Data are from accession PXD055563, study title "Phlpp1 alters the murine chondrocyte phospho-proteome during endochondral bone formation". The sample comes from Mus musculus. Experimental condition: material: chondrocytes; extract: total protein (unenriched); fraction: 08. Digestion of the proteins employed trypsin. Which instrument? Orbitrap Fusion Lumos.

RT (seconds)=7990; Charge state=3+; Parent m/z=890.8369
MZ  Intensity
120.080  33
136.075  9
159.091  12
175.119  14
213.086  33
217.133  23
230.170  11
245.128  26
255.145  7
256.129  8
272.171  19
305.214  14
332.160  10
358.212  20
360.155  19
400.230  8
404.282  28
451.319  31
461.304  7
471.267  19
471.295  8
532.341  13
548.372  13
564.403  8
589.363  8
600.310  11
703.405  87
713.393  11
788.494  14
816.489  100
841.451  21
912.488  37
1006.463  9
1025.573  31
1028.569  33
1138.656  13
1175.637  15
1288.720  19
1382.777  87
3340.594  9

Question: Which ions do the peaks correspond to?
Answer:
| m/z | ion |
|---|---|
| 816.49 | b6 |
| 1382.78 | y12 |
| 703.41 | b5 |
| 912.49 | y8 |
| 120.08 | immonium F |
| 1028.57 | b8 |
| 213.09 | PD internal |
| 1025.57 | y9 |
| 404.28 | b1 |
| 245.13 | PF internal |
| 217.13 | PF-CO internal |
| 841.45 | y7 |
| 358.21 | FLP internal |
| 471.27 | y4 |
| 360.16 | PDF internal |
| 1288.72 | b10 |
| 272.17 | y2 |
| 1175.64 | b9 |
| 788.49 | a6 |
| 175.12 | y1 |
| 305.21 | whole tag |
| 1138.66 | y10 |
| 532.34 | b3 |
| 713.39 | y6 |
| 600.31 | y5 |
| 400.23 | y3 |
| 471.30 | LPFL internal |
| 589.36 | b4 |
| 461.30 | b2 |
| 255.15 | y2-NH3 |

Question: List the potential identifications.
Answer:
#1 [TMTpro]-VGAGNLPDFLPFLLAQIEAQPR (high)

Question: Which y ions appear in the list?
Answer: y1, y2, y3, y4, y5, y6, y7, y8, y9, y10 and y12.

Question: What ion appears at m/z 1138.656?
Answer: At m/z 1138.656: y10, corresponding to the last 10 residues (LLAQIEAQPR), charge 1+.